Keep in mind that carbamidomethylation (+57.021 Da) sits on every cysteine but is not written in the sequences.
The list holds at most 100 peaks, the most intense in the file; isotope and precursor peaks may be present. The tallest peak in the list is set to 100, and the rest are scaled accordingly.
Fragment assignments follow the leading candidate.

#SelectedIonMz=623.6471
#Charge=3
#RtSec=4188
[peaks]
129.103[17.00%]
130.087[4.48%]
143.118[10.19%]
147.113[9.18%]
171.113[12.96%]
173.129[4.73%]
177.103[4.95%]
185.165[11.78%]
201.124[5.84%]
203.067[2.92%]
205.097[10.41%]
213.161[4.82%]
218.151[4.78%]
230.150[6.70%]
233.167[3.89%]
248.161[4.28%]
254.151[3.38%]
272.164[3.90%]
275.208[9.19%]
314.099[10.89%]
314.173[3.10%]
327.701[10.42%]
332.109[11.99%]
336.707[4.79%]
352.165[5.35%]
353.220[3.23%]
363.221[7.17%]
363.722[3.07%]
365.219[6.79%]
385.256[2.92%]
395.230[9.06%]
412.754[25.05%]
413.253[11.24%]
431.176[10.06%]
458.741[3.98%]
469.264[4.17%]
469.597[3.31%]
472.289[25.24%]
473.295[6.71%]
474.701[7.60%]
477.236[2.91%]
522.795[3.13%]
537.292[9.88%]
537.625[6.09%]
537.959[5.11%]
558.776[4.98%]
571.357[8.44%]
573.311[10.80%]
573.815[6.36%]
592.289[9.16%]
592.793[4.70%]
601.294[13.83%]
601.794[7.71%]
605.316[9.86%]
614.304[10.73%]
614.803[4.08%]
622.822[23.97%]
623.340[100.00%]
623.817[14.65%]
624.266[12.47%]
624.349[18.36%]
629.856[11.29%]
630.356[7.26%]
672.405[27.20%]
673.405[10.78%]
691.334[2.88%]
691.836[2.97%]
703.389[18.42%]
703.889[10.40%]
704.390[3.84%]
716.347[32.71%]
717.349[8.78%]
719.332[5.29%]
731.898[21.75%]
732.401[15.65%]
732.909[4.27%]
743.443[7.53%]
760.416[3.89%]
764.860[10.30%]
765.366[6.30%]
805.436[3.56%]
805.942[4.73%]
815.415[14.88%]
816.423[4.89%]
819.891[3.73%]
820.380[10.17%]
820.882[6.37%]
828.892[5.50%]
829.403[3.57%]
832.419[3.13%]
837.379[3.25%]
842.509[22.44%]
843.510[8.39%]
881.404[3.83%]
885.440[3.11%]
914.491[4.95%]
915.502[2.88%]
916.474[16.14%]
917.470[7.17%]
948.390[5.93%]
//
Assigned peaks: 129.10 y1-H2O | 130.09 y1-NH3 | 147.11 y1 | 185.17 a2 | 213.16 b2 | 275.21 y2 | 691.33 y11^2 | 691.84 y11^2 iso1 | 703.39 b6 | 704.39 b6 iso1 | 760.42 y6 | 764.86 y12^2 | 765.37 y12^2 iso1 | 819.89 y13-H2O^2 | 820.38 y13-NH3^2 | 820.88 y13-NH3^2 iso1 | 828.89 y13^2 | 832.42 b7 | 885.44 y14^2
Peptide matches:
1. VLQFSQENYGYQHKK, 0.99
PTMs: none; Molecular formula: C85H125N23O25; Calculated monoisotopic mass: 1867.9217 Da; Intensity explained: 14%; Cleavages seen: 9 of 14; Protein match: Meiotic sister-chromatid recombination protein 3 (MSC3, Q05812); Neutral mass: 1867.919 Da

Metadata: Sample from Saccharomyces cerevisiae. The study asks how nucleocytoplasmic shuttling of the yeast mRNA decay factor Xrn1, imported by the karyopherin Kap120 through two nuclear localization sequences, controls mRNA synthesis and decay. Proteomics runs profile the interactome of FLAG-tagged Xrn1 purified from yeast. Sample conditions: treatment: anti-FLAG pull-down (bait Xrn1-FLAG); extract: SDS-PAGE in-gel tryptic digest. Digest: trypsin. Instrument: Q Exactive, HCD.